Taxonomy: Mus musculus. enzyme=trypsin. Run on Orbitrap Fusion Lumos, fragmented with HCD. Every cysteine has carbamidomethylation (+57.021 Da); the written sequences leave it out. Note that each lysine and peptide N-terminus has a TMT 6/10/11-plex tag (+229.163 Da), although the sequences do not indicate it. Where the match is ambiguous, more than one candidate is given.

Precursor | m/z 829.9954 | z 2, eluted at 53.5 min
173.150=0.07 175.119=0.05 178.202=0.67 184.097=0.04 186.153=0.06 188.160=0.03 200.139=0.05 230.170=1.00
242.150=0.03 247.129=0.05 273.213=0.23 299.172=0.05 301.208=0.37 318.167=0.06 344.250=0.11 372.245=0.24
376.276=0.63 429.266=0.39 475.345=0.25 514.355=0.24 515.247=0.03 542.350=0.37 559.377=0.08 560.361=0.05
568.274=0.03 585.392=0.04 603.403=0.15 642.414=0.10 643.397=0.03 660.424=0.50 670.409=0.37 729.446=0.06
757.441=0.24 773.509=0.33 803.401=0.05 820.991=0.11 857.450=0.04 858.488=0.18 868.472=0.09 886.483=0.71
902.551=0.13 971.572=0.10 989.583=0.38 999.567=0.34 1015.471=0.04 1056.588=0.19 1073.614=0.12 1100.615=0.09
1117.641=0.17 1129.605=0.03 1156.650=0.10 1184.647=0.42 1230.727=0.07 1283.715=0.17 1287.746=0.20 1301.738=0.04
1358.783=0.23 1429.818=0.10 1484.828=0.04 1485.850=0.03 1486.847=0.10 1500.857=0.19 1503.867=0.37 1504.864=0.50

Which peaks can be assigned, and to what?
| m/z | ion |
|---|---|
| 376.276 | y1 +K |
| 475.345 | y2 +V |
| 603.403 | y3 +Q |
| 660.424 | y4 +G |
| 773.509 | y5 +I |
| 902.551 | y6 +E |
| 989.583 | y7 +S |
| 1117.641 | y8 +Q |
| 1230.727 | y9 +L |
| 1287.746 | y10 +G |
| 1358.783 | y11 +A |
| 301.208 | b1 +A |
| 372.245 | b2 +A |
| 429.266 | b3 +G |
| 542.350 | b4 +L |
| 670.409 | b5 +Q |
| 757.441 | b6 +S |
| 886.483 | b7 +E |
| 999.567 | b8 +I |
| 1056.588 | b9 +G |
| 1184.647 | b10 +Q |
| 1283.715 | b11 +V |
| 585.392 | y3-H2O |
| 642.414 | y4-H2O |
| 643.397 | y4-NH3 |
| 971.572 | y7-H2O |
| 1100.615 | y8-NH3 |
| 868.472 | b7-H2O |
| 273.213 | a1 |
| 344.250 | a2 |
| 514.355 | a4 |
| 729.446 | a6 |
| 858.488 | a7 |
| 1156.650 | a10 |
| 820.991 | prec-H2O(2+) |
| 242.150 | int(LQ) |
| 299.172 | int(GLQ) |
| 230.170 | intact tag |

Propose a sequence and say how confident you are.
AAGLQSEIGQVK 99%